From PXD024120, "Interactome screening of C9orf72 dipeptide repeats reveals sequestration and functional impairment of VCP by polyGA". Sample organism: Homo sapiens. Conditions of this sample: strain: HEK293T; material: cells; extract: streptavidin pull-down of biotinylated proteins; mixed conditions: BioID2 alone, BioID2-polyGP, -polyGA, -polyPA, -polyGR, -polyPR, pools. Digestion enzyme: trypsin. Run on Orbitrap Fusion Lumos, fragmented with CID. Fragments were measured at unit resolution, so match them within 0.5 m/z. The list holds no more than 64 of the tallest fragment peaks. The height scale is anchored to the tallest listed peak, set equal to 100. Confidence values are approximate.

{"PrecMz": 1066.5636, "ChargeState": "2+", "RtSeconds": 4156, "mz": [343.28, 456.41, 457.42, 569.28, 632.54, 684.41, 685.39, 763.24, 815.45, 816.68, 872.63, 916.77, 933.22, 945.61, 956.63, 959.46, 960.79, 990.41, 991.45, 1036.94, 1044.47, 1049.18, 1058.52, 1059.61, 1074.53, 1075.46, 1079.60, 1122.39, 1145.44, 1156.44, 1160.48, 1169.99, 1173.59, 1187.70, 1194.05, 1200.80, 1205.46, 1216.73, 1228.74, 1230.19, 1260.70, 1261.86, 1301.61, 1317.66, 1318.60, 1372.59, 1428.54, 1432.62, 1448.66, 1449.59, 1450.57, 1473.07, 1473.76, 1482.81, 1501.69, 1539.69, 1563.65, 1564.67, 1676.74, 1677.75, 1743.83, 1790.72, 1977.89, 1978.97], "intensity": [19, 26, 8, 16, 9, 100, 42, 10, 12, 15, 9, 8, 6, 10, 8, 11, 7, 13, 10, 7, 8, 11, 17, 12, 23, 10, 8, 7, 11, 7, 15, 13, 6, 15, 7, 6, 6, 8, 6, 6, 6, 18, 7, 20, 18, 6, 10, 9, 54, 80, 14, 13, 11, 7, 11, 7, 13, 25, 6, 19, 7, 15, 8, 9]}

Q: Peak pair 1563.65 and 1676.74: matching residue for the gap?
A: The gap equals 113.09 and corresponds to leucine or isoleucine (L/I), which has a residue mass of 113.08.

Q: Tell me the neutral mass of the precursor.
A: It is 2131.113 Da, since (m/z − 1.00728) × 2 gives that value.

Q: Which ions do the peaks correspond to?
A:
343.28 b(1)
456.41 b(2)
457.42 b(2) iso1
569.28 b(3)
684.41 b(4)
685.39 b(4) iso1
815.45 b(5)
872.63 b(6)
945.61 y(8)
959.46 b(7)
1058.52 y(9)
1059.61 y(9) iso1
1074.53 b(8)
1075.46 b(8) iso1
1156.44 y(10)-17
1173.59 y(10)
1187.70 b(9)
1260.70 y(11)
1301.61 b(10)
1317.66 y(12)
1318.60 y(12) iso1
1372.59 b(11)
1448.66 y(13)
1482.81 b(12)-18
1563.65 y(14)
1676.74 y(15)

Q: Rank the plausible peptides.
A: (tmt)-LLLDMGSDINAQIETNR
Conf.: 0.99

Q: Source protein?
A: Ankyrin repeat and KH domain-containing protein 1 (ANKHD1, Q8IWZ3), residues 1208 to 1224; the same sequence is also encoded elsewhere (other genes: 1).

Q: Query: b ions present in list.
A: b1, b2, b3, b4, b5, b6, b7, b8, b9, b10 and b11.